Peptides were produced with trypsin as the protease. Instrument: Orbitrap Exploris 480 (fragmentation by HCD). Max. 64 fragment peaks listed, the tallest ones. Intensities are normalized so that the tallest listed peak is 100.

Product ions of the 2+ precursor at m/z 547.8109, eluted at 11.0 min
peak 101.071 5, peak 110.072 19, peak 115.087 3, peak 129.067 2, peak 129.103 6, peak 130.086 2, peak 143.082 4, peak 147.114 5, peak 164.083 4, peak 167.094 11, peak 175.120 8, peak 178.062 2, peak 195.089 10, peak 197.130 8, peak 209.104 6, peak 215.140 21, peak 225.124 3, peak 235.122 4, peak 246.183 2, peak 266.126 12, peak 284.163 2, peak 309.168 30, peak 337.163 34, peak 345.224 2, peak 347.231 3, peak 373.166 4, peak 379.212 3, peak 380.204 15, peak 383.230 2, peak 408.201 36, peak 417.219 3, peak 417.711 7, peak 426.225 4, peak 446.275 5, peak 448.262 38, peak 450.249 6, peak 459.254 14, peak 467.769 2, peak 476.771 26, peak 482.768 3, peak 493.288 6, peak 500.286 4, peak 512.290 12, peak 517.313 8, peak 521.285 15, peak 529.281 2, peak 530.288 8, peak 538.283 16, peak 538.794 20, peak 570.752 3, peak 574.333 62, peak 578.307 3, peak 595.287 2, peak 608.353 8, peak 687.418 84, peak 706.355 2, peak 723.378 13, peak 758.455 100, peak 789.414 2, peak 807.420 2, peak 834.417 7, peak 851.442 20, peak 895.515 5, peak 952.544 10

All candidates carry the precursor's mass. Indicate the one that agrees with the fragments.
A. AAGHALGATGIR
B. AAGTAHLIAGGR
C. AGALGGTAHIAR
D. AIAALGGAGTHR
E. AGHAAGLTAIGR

A fits best. Series b and y, matched ions: 18 for A, 7 for B, 5 for C, 2 for D and 11 for E.

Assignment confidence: firm
Matched peaks:
  175.120 y1+
  345.224 y3+
  446.275 y4+
  517.313 y5+
  574.333 y6+
  687.418 y7+
  758.455 y8+
  895.515 y9+
  448.262 y9++
  952.544 y10+
  476.771 y10++
  512.290 y11++
  143.082 b2+
  337.163 b4+
  408.201 b5+
  521.285 b6+
  578.307 b7+
  807.420 b10+
  500.286 y5-NH3+
  467.769 y10-H2O++
  115.087 a2+
  309.168 a4+
  380.204 a5+
  493.288 a6+
  101.071 int. AG-CO
  129.067 int. AG
  167.094 int. GH-CO
  195.089 int. GH
  209.104 int. HA
  266.126 int. AGH
  379.212 int. GHAL
  110.072 H immonium